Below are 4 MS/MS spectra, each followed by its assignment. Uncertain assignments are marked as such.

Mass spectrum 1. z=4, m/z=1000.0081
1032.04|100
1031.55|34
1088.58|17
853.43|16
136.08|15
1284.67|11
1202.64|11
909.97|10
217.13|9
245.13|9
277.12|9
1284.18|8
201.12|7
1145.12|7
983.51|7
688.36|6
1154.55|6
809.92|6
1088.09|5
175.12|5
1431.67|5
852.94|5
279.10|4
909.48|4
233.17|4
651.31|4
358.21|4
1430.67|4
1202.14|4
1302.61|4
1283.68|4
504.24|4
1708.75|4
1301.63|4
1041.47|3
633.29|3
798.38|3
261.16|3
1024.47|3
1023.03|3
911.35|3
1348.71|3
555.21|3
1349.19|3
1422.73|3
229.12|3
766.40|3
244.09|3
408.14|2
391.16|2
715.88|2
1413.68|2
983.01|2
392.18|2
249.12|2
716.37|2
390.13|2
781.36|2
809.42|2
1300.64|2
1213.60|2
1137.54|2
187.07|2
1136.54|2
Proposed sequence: LFDQFFGEGLFEYDLLPFLSSTISPYYRQ(deam)SLFR (probable, 90%)
Modified residues: deamidation on Q29
Protein: Alpha-crystallin A chain (CRYAA, P02489)
Order taken from the database: L1-F2, D3-Q4, G7-G9, I23-F32
Fragment matches: 136.08 imm(Y), 175.12 y1, 187.07 int. GE, 201.12 int. LS, 217.13 int. PF-CO, 229.12 int. DL, 233.17 a2, 244.09 int. DQ, 245.13 int. PF, 249.12 int. FE-CO, 261.16 b2, 277.12 int. FE, 279.10 int. YD, 358.21 int. LPF, 390.13 int. EYD-H2O, 391.16 int. FDQ, 392.18 int. YDL, 408.14 int. EYD, 504.24 b4, 555.21 int. FEYD, 651.31 b5, 688.36 y17^3+, 715.88 y11^2+, 766.40 y12^2+, 781.36 b6-NH3, 798.38 b6, 809.92 y13^2+, 853.43 y14^2+, 909.97 y15^2+, 983.51 y16^2+, 1023.03 y17-H2O^2+, 1032.04 y17^2+, 1041.47 b9, 1088.58 y18^2+, 1136.54 b10-H2O, 1137.54 b10-NH3, 1145.12 y19^2+, 1154.55 b10, 1202.64 y20^2+, 1213.60 y9-NH3, 1284.18 y21^2+, 1300.64 y10-NH3, 1301.63 b11, 1348.71 y22^2+, 1430.67 b12, 1431.67 b12 isotope, 1708.75 b14

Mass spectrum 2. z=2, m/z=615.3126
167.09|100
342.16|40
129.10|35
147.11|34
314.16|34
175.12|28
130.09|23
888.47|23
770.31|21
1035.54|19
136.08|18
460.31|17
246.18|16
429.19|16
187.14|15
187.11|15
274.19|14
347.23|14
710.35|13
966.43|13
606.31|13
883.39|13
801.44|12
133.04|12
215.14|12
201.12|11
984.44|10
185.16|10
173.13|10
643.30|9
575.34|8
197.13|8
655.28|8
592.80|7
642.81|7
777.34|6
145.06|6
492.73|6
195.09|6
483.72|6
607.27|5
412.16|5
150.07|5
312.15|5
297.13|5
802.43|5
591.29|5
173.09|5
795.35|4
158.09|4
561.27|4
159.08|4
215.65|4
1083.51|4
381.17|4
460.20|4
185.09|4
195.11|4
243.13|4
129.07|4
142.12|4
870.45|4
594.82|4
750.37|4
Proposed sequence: H(cam)FSPEDLTVK (favoured, 80%); alternatively (cam)-HFSPEDLTVK (outside chance, 10%)
Protein: Alpha-crystallin A chain (CRYAA, P02489)
Fragment matches (top candidate): 129.10 y1-H2O, 130.09 y1-NH3, 147.11 y1, 167.09 a1, 173.13 int. TV-CO, 185.09 int. SP, 187.14 int. LT-CO, 197.13 int. LT-H2O, 201.12 int. TV, 215.14 int. LT, 246.18 y2, 314.16 a2, 342.16 b2, 347.23 y3, 429.19 b3, 460.31 y4, 483.72 b8-H2O^2+, 492.73 b8^2+, 575.34 y5, 606.31 precursor-H2O^2+, 655.28 b5, 770.31 b6, 801.44 y7, 870.45 y8-H2O, 883.39 b7, 888.47 y8, 966.43 b8-H2O, 984.44 b8, 1035.54 y9, 1083.51 b9

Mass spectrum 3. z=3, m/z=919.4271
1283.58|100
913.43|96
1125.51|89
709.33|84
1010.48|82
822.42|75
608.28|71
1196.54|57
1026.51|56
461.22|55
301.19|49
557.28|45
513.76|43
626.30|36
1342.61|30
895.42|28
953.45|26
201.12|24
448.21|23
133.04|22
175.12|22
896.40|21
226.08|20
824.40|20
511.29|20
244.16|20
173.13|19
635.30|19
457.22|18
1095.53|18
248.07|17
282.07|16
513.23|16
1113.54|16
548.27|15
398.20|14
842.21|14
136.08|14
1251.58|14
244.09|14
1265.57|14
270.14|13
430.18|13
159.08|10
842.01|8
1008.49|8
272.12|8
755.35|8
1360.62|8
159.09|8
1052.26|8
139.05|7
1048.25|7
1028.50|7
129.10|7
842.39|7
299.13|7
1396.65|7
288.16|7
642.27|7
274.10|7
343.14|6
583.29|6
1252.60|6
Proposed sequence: LPSNVDQ(deam)SALSC(cam)SLSADGMLTFC(cam)GPK (probable, 90%); alternatively LPSN(deam)VDQSALSC(cam)SLSADGMLTFC(cam)GPK (outside chance, 5%)
Modified residues: deamidation on Q7, carbamidomethylation on C12 and carbamidomethylation on C23
Protein: Alpha-crystallin A chain (CRYAA, P02489)
Order taken from the database: L1-V5, D6-S8, C12-S13, P25-K26
Fragment matches (top candidate): 129.10 y1-H2O, 133.04 imm(C(cam)), 159.08 int. SA, 173.13 int. LS-CO, 201.12 int. LS, 244.09 int. ADG, 244.16 y2, 248.07 int. SC(cam), 270.14 int. SLS-H2O, 274.10 int. SAD, 288.16 int. SLS, 299.13 int. PSN, 301.19 y3, 398.20 int. PSNV, 461.22 y4, 511.29 b5, 513.23 int. PSNVD, 608.28 y5, 642.27 int. PSNVDQ(deam), 709.33 y6, 822.42 y7, 842.39 b8, 895.42 b9-H2O, 896.40 b9-NH3, 913.43 b9, 953.45 y8, 1008.49 b10-H2O, 1010.48 y9, 1026.51 b10, 1095.53 b11-H2O, 1113.54 b11, 1125.51 y10, 1196.54 y11, 1265.57 y12-H2O, 1283.58 y12, 1396.65 y13

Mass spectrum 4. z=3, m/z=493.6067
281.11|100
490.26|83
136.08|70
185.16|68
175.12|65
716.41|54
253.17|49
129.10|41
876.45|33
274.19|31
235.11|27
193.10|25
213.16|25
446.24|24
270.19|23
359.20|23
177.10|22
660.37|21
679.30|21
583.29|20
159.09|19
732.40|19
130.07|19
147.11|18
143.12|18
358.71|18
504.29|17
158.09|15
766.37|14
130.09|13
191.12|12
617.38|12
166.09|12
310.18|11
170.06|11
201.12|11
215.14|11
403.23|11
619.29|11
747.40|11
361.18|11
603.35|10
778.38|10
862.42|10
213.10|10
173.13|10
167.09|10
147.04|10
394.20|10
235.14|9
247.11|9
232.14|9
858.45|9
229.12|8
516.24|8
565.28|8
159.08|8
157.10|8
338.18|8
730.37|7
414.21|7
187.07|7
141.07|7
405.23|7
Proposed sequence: FRTVLDSGISEVR (secure, 99%)
Modified residues: none
Protein: Alpha-crystallin A chain (CRYAA, P02489)
Order taken from the database: F1-T3
Fragment matches: 158.09 y1-NH3, 175.12 y1, 274.19 y2, 403.23 y3, 405.23 b3, 490.26 y4, 504.29 b4, 603.35 y5, 617.38 b5, 660.37 y6, 730.37 y7-NH3, 732.40 b6, 747.40 y7, 858.45 b8-H2O, 862.42 y8, 876.45 b8

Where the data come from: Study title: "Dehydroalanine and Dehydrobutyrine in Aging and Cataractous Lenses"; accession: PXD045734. Species sampled: Homo sapiens. Digestion protease: trypsin. MS2 spectra: HCD, acquired on Q Exactive.